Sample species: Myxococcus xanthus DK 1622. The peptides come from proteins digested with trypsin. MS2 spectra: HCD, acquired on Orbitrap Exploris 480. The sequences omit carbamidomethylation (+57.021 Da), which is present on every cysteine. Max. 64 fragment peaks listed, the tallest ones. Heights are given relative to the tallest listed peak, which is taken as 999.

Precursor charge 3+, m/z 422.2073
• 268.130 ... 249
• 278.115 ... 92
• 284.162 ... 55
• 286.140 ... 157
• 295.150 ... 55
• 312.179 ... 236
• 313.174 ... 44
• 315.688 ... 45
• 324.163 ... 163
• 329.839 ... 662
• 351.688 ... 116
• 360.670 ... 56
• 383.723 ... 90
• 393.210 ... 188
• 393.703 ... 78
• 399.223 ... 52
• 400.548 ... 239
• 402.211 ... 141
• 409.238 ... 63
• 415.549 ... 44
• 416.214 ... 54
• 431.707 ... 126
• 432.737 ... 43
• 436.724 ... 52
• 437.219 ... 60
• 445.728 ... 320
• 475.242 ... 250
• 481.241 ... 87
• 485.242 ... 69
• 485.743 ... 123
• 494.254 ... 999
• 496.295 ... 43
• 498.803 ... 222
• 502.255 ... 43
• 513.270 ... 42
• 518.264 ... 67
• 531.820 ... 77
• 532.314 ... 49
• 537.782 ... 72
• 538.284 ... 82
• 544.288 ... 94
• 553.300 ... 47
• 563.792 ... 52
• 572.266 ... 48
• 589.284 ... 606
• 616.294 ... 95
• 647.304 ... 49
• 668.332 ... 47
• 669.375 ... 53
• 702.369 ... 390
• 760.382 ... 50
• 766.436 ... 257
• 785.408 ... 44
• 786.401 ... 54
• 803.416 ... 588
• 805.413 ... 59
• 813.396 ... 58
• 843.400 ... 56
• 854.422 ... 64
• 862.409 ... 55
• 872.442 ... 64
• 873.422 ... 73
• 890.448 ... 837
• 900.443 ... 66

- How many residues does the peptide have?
  Length: 11 residues.

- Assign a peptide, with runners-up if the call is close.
  GGYPSTLNYHR, probability 99%

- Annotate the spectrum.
  268.130 (internal-PST-18) | 278.115 (b3) | 286.140 (internal-PST) | 312.179 (y2) | 329.839 (y8^3) | 351.688 (y5^2) | 393.210 (y6-18^2) | 393.703 (y6-17^2) | 399.223 (internal-PSTL) | 402.211 (y6^2) | 416.214 (internal-STLN) | 436.724 (y7-18^2) | 437.219 (y7-17^2) | 445.728 (y7^2) | 475.242 (y3) | 485.743 (y8-17^2) | 494.254 (y8^2) | 513.270 (internal-PSTLN) | 589.284 (y4) | 702.369 (y5) | 785.408 (y6-18) | 803.416 (y6) | 872.442 (y7-18) | 873.422 (y7-17) | 890.448 (y7)